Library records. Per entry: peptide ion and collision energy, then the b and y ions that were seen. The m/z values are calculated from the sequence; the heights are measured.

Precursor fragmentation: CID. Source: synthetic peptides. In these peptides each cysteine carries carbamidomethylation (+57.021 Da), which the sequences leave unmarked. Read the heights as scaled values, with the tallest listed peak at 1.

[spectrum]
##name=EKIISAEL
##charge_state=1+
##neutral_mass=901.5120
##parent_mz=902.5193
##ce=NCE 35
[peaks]
258.145,0.030 b(2)
371.229,0.200 b(3)
484.313,0.360 b(4)
532.298,0.290 y(5)
571.345,0.240 b(5)
642.382,0.400 b(6)
645.382,0.130 y(6)
771.425,1.000 b(7)
773.477,0.140 y(7)

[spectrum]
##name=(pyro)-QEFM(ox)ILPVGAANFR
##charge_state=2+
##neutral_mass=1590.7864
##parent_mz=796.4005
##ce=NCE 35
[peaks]
322.187,0.010 y(2)
388.150,0.010 b(3)
436.230,0.030 y(3)
507.267,0.050 y(4)
535.186,0.100 b(4)
578.305,0.010 y(5)
602.829,0.010 y(11)++
635.326,0.150 y(6)
648.270,0.370 b(5)
676.363,0.020 y(12)++
734.394,0.020 y(7)
761.354,0.640 b(6)
831.447,1.000 y(8)
944.531,0.150 y(9)
957.475,0.060 b(8)
1057.615,0.020 y(10)
1085.534,0.020 b(10)
1156.571,0.020 b(11)

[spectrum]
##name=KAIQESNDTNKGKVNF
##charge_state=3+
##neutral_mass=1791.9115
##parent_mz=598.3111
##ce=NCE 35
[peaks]
280.129,0.040 y(2)
454.253,0.030 y(8)++
564.314,0.040 y(5)
676.826,0.010 y(12)++
692.409,0.210 y(6)
707.868,0.010 b(13)++
740.855,0.020 y(13)++
757.402,0.310 b(14)++
797.397,0.050 y(14)++
806.452,0.050 y(7)
814.424,1.000 b(15)++
832.916,0.090 y(15)++
886.427,0.020 b(8)

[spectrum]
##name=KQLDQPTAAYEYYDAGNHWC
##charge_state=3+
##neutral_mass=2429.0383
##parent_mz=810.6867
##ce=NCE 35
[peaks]
365.128,0.150 y(2)
370.245,0.010 b(3)
372.648,0.010 y(6)++
406.219,0.010 b(7)++
430.161,0.010 y(7)++
441.738,0.040 b(8)++
477.256,0.050 b(9)++
485.272,0.050 b(4)
502.187,0.080 y(3)
511.693,0.050 y(8)++
558.788,0.050 b(10)++
593.225,0.100 y(9)++
613.330,0.150 b(5)
616.230,0.130 y(4)
623.309,0.140 b(11)++
657.746,0.090 y(10)++
673.251,0.460 y(5)
704.841,0.180 b(12)++
710.383,0.050 b(6)
739.278,0.100 y(11)++
744.288,0.250 y(6)
774.796,0.120 y(12)++
786.372,0.300 b(13)++
843.886,0.340 b(14)++
859.315,0.290 y(7)
860.838,0.080 y(14)++
879.404,0.510 b(15)++
882.468,0.050 b(8)
907.915,0.110 b(16)++
909.365,0.090 y(15)++
953.505,0.130 b(9)
964.937,0.100 b(17)++
973.394,0.040 y(16)++
1022.378,0.200 y(8)
1030.908,0.040 y(17)++
1033.466,0.590 b(18)++
1087.450,0.040 y(18)++
1116.568,0.070 b(10)
1126.506,1.000 b(19)++
1151.479,0.070 y(19)++
1185.442,0.110 y(9)
1245.611,0.070 b(11)
1314.484,0.040 y(10)
1408.674,0.030 b(12)

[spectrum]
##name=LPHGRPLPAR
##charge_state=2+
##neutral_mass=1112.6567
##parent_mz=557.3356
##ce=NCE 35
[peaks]
175.119,0.468 y(1)
211.144,0.065 b(2)
246.156,0.016 y(2)
277.176,0.016 y(5)++
343.209,0.194 y(3)
348.203,0.145 b(3)
355.227,0.032 y(6)++
383.738,0.274 y(7)++
386.235,0.032 b(7)++
405.224,0.065 b(4)
434.761,0.242 b(8)++
452.267,1.000 y(8)++
456.293,0.081 y(4)
470.280,0.339 b(9)++
500.794,0.468 y(9)++
553.346,0.468 y(5)
561.326,0.065 b(5)
658.378,0.032 b(6)
709.447,0.032 y(6)
766.468,0.226 y(7)
771.462,0.242 b(7)
868.515,0.065 b(8)
903.527,0.048 y(8)
939.552,0.855 b(9)
1000.580,0.016 y(9)

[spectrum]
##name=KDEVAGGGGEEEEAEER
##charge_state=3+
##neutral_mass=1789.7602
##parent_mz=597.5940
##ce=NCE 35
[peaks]
175.119,0.043 y(1)
244.129,0.043 b(2)
304.162,0.391 y(2)
373.172,0.130 b(3)
381.667,0.087 y(6)++
433.204,0.739 y(3)
446.188,0.130 y(7)++
450.707,0.348 b(10)++
472.240,0.348 b(4)
504.241,1.000 y(4)
510.709,0.130 y(8)++
515.228,0.478 b(11)++
539.220,0.174 y(9)++
543.277,0.391 b(5)
567.731,0.130 y(10)++
579.749,0.957 b(12)++
624.752,0.435 y(12)++
633.284,0.870 y(5)
644.270,0.609 b(13)++
657.320,0.304 b(7)
660.271,0.348 y(13)++
679.789,0.696 b(14)++
709.805,0.087 y(14)++
714.342,0.130 b(8)
744.310,0.522 b(15)++
762.326,0.652 y(6)
771.363,0.130 b(9)
808.832,0.217 b(16)++
891.369,0.348 y(7)
900.406,0.348 b(10)
1029.448,0.174 b(11)
1158.491,0.043 b(12)

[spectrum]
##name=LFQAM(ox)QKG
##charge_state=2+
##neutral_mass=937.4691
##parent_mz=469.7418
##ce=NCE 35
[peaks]
204.134,0.030 y(2)
240.118,0.020 y(4)++
261.160,0.410 b(2)
275.636,0.040 y(5)++
332.193,0.060 y(3)
339.666,0.190 y(6)++
389.218,0.220 b(3)
413.200,0.170 y(7)++
432.226,0.340 b(7)++
460.255,0.280 b(4)
479.228,0.150 y(4)
550.265,0.470 y(5)
607.291,0.070 b(5)
678.324,1.000 y(6)
735.349,0.080 b(6)
825.392,0.050 y(7)

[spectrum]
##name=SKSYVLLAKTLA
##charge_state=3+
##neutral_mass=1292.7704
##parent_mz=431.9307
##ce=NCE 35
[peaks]
216.134,0.050 b(2)
252.163,0.030 y(5)++
283.153,0.060 b(5)++
303.166,0.030 b(3)
304.187,0.030 y(3)
308.705,0.520 y(6)++
339.695,0.490 b(6)++
365.247,0.290 y(7)++
396.237,0.980 b(7)++
414.781,1.000 y(8)++
466.230,0.030 b(4)
495.803,0.010 b(9)++
496.313,0.010 y(9)++
503.319,0.880 y(5)
546.327,0.070 b(10)++
565.298,0.340 b(5)
602.869,0.700 b(11)++
603.876,0.080 y(11)++
616.403,0.550 y(6)
678.382,0.360 b(6)
729.487,0.050 y(7)
791.466,0.030 b(7)
862.503,0.010 b(8)

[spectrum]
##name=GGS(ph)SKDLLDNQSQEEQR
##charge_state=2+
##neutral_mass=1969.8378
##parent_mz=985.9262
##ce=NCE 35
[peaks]
303.178,0.050 y(2)
432.220,0.070 y(3)
497.176,0.020 b(5)
561.263,0.090 y(4)
612.203,0.050 b(6)
689.321,0.060 y(5)
725.287,0.030 b(7)
776.353,0.180 y(6)
801.890,0.090 y(13)++
838.371,0.080 b(8)
845.406,0.510 y(14)++
904.412,0.080 y(7)
928.905,1.000 y(15)++
953.398,0.200 b(9)
1018.455,0.580 y(8)
1067.441,0.010 b(10)
1133.482,0.240 y(9)
1195.499,0.030 b(11)
1246.566,0.130 y(10)
1359.650,0.110 y(11)
1474.677,0.110 y(12)
1539.632,0.020 b(14)
1668.675,0.020 b(15)
1796.733,0.010 b(16)

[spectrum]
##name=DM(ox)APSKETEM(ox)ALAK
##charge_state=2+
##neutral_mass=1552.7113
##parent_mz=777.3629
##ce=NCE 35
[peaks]
263.070,0.067 b(2)
334.107,0.133 b(3)
549.307,0.067 y(5)
610.813,0.533 y(11)++
612.250,0.200 b(11)++
646.286,0.400 b(6)
704.310,0.133 b(13)++
719.849,1.000 y(13)++
908.439,0.133 y(8)
1005.419,0.067 b(9)
1220.619,0.267 y(11)
1336.576,0.133 b(12)
1407.613,0.133 b(13)

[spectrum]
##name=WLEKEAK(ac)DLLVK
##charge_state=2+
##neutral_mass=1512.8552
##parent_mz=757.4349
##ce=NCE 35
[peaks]
246.181,0.130 y(2)
300.171,0.170 b(2)
359.265,0.120 y(3)
429.213,0.180 b(3)
464.250,0.010 b(7)++
472.349,0.680 y(4)
521.764,0.200 b(8)++
543.332,0.200 y(9)++
557.308,0.100 b(4)
578.306,0.180 b(9)++
587.376,0.230 y(5)
607.853,0.470 y(10)++
634.848,0.110 b(10)++
664.395,0.270 y(11)++
684.382,0.050 b(11)++
686.351,0.230 b(5)
828.519,0.690 y(7)
927.493,0.220 b(7)
957.562,1.000 y(8)
1042.520,0.860 b(8)
1085.656,0.600 y(9)
1155.604,0.320 b(9)
1214.699,0.610 y(10)
1268.688,0.510 b(10)
1327.783,0.040 y(11)
1367.757,0.420 b(11)

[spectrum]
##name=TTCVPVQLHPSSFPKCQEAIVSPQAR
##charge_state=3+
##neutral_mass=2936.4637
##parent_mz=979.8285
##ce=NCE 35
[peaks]
363.133,0.010 b(3)
462.202,0.020 b(4)
471.267,0.020 y(4)
558.299,0.050 y(5)
559.254,0.020 b(5)
657.368,0.060 y(6)
658.323,0.020 b(6)
742.388,0.070 y(13)++
770.452,0.030 y(7)
815.922,0.020 y(14)++
841.489,0.050 y(8)
859.438,0.030 y(15)++
899.466,0.020 b(8)
902.954,0.010 y(16)++
920.448,0.020 b(16)++
951.481,0.230 y(17)++
970.532,0.030 y(9)
1020.010,0.090 y(18)++
1036.524,0.060 b(9)
1048.998,0.010 b(18)++
1076.552,0.060 y(19)++
1084.517,0.020 b(19)++
1098.590,0.020 y(10)
1140.581,0.050 y(20)++
1190.593,0.040 b(21)++
1234.109,0.020 b(22)++
1238.642,1.000 y(22)++
1258.621,0.020 y(11)
1288.176,0.070 y(23)++
1368.191,0.050 y(24)++
1382.183,0.010 b(25)++
1454.710,0.020 b(13)
1901.954,0.010 y(17)